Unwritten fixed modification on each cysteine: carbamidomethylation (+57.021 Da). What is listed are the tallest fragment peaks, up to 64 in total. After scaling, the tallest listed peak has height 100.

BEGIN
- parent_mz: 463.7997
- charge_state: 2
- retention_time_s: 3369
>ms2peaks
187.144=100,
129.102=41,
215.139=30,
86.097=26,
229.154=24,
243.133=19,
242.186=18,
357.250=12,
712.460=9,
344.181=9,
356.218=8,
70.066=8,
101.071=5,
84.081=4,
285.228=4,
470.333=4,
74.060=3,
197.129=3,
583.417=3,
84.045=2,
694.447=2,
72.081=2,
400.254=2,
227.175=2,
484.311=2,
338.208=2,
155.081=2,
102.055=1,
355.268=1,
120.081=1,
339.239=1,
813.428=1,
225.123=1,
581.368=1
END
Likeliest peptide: TLEIIKPL
Assignment confidence: 99%
Elemental formula: C44H79N9O12
Monoisotopic mass: 925.5848 Da
Precursor mass error: +0.0 ppm
Intensity explained: 83%
Bonds covered: 5 of 7
Protein match: Porphobilinogen deaminase (SMACR_07975, A0A8S8ZMP3)
Residues: 225-232
Residues whose order the peaks leave open: T1-L2, P7-L8
Assigned peaks:
mz,ion
229.154,y_2
357.250,y_3
470.333,y_4
583.417,y_5
712.460,y_6
215.139,b_2
344.181,b_3
339.239,y_3-18
694.447,y_6-18
197.129,b_2-18
74.060,a_1
187.144,a_2
225.123,internal LE-18
227.175,internal II
242.186,internal IK
243.133,internal LE
338.208,internal LEI-18
355.268,internal IIK
356.218,internal LEI
484.311,internal EIIK
70.066,immonium P
84.045,immonium E-18
84.081,immonium K-17
86.097,immonium L/I
102.055,immonium E

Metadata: Sample from Sordaria macrospora. Conditions of this sample: strain: R19027 (wild type); genotype: wild type; genome: PRJNA391581; material: mycelium; time: 7 days; medium: BMM liquid medium; method: trypsin digestion, pH 8. The protein sample was treated with trypsin for digestion.